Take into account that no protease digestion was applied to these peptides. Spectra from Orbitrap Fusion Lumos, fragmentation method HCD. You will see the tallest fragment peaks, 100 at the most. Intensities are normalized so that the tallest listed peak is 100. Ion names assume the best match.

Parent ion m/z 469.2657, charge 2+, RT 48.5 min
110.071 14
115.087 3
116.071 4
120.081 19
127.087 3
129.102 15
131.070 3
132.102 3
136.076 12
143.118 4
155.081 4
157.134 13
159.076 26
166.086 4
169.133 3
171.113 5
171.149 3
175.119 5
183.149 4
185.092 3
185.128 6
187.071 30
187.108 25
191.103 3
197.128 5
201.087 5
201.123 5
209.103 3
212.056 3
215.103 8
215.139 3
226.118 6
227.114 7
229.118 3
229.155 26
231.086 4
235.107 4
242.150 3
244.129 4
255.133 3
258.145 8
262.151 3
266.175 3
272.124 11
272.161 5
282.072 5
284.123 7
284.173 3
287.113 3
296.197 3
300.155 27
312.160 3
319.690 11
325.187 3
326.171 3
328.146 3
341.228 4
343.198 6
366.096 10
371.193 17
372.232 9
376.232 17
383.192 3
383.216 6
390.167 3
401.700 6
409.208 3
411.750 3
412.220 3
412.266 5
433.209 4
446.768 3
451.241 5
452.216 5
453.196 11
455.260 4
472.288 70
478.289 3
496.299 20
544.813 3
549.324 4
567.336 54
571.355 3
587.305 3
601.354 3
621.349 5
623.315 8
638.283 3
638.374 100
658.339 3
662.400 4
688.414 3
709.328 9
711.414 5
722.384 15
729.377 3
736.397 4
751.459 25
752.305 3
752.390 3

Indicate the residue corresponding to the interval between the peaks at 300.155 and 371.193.
Subtraction gives 71.038, which matches the residue mass of alanine (A) (71.037).

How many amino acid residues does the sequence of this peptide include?
It contains 9 residues.

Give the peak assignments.
227.114: y2 | 383.216: y3 | 496.299: y4 | 567.336: y5 | 284.173: y5++ | 638.374: y6 | 319.690: y6++ | 751.459: y7 | 376.232: y7++ | 411.750: y8++ | 187.071: b2 | 300.155: b3 | 371.193: b4 | 711.414: b7 | 209.103: y2-H2O | 478.289: y4-H2O | 621.349: y6-NH3 | 159.076: a2 | 272.161: a3 | 343.198: a4 | 157.134: internal AL-CO | 185.128: internal AL | 341.228: internal ALR | 412.266: internal AALR | 110.071: imm. H

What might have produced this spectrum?
- DALAALRHA | 0.99